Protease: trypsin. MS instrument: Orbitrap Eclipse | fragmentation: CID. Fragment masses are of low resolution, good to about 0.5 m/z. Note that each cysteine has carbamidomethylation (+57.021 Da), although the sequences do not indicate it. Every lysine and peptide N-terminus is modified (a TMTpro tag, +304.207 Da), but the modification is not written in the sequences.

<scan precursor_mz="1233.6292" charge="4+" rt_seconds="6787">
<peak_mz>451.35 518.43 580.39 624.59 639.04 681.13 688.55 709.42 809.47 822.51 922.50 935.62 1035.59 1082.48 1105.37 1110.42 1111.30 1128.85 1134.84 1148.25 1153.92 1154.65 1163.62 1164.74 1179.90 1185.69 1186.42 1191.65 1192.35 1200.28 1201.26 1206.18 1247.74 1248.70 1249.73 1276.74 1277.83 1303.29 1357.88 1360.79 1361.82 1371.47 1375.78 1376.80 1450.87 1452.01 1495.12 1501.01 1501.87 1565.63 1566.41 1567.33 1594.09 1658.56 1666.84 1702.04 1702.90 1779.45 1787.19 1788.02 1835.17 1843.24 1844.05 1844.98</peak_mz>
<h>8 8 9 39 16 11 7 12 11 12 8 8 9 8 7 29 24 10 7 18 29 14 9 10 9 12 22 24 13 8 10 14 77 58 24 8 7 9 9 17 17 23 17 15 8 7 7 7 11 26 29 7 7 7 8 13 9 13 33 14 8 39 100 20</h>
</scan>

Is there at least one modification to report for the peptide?
No, there is none to report.

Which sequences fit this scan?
{"FNAGDLLQIVNQDDANWWQACHVEGGSAGLIPSQLLEEK": "firm"}

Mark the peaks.
y1 (451.35), b7++ (518.43), y2 (580.39), y8++ (624.59), y9++ (681.13), b10++ (688.55), y3 (709.42), b5 (809.47), y4 (822.51), b6 (922.50), y5 (935.62), b7 (1035.59), y28+++ (1148.25), b8 (1163.62), y19++ (1164.74), y29+++ (1186.42), y20++ (1200.28), y8 (1247.74), y8 isotope (1248.70), b9 (1276.74), b9 isotope (1277.83), y9 (1360.79), y9 isotope (1361.82), b10 (1375.78), b10 isotope (1376.80), b23++ (1501.01), b24++ (1565.63), b25++ (1594.09), b31++ (1843.24)

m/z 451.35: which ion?
Ion: y1. m/z: 451.35. Corresponds to the last residue (K), charge 1+.

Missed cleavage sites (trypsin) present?
None were missed.

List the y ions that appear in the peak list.
y1, y2, y3, y4, y5, y8, y9, y19, y20, y28 and y29.